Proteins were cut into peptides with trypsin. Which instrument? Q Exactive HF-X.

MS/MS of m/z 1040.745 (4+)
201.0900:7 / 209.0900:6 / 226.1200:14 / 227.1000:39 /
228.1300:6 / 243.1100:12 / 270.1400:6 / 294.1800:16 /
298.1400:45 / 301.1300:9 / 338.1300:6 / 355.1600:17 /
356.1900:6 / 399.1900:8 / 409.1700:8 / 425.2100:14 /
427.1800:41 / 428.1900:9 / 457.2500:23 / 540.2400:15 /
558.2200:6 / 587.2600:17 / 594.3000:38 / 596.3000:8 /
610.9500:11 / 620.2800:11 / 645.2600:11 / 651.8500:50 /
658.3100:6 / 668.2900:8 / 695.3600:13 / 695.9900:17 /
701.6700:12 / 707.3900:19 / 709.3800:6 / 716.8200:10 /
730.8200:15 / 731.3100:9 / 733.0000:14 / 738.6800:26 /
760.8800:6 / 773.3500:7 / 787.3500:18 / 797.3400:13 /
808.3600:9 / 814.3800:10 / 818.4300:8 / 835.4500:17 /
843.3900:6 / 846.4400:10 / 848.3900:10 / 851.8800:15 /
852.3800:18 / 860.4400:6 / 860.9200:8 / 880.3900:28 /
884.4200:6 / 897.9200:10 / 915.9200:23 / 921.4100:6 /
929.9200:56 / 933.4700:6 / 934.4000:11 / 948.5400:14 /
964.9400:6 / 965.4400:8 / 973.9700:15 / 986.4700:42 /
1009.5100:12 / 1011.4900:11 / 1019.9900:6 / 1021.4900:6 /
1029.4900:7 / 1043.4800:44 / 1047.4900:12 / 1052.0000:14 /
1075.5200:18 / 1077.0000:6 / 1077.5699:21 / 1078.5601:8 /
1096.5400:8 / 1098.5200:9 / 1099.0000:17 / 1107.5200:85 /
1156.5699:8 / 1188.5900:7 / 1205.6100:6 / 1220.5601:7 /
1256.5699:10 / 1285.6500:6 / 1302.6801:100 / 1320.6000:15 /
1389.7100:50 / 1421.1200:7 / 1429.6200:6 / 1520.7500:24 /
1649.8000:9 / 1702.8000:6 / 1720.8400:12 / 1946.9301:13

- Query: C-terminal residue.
  Lysine, i.e. K.

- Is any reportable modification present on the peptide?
  Yes. Modification entry: oxidation on M10.

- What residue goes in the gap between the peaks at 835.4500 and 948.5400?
  The match is leucine or isoleucine (L/I): gap 113.0900, residue mass 113.0841.

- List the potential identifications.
  STVHDQEHIM[Oxidation]EHLEGVINQPEAEMSPQELQLHYFK (99%)

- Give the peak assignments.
  1302.6801 is y10, 1107.5200 is b19++, 929.9200 is b16++, 1389.7100 is y11, 651.8500 is y10++, 298.1400 is internal PEA, 1043.4800 is b18++, 986.4700 is b17++, 427.1800 is internal PEAE, 227.1000 is internal PE, 594.3000 is y4, 880.3900 is b15++, 738.6800 is b19+++, 1520.7500 is y12, 457.2500 is y3, 1077.5699 is y8, 707.3900 is y5, 787.3500 is b13++, 852.3800 is b14++ 13C, 587.2600 is b15+++, 835.4500 is y6, 695.9900 is b18+++, 355.1600 is internal QPE, 1099.0000 is b19-NH3++, 294.1800 is y2, 851.8800 is b14++, 1320.6000 is b23++, 973.9700 is y16++, 540.2400 is b5, 730.8200 is b12++, 226.1200 is internal QP, 948.5400 is y7, 425.2100 is b4, 1946.9301 is y16, 797.3400 is b7, 695.3600 is y11++, 1047.4900 is b9, 1720.8400 is y14, 243.1100 is internal NQ, 620.2800 is b16+++, 934.4000 is b8, 1649.8000 is y13, 1098.5200 is b19-H2O++, 301.1300 is internal HY, 596.3000 is internal PQELQ, 668.2900 is b6, 860.9200 is y14++, 965.4400 is y16-NH3++, 818.4300 is y6-NH3, 1220.5601 is b21++, 1421.1200 is b25-NH3++, 1188.5900 is y9-NH3, 1029.4900 is b9-H2O, 921.4100 is b16-NH3++, 558.2200 is internal PEAEM, 1205.6100 is y9, 270.1400 is b3-H2O, 1429.6200 is b25++, 1702.8000 is y14-H2O, 760.8800 is y12++, 209.0900 is internal PE-H2O, 356.1900 is internal INQ, 1285.6500 is y10-NH3

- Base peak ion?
  m/z 1302.6801 is due to y10, that is, the last 10 residues (PQELQLHYFK), charge 1+.

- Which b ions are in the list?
  b4, b5, b6, b7, b8, b9, b12, b13, b14, b15, b16, b17, b18, b19, b21, b23 and b25.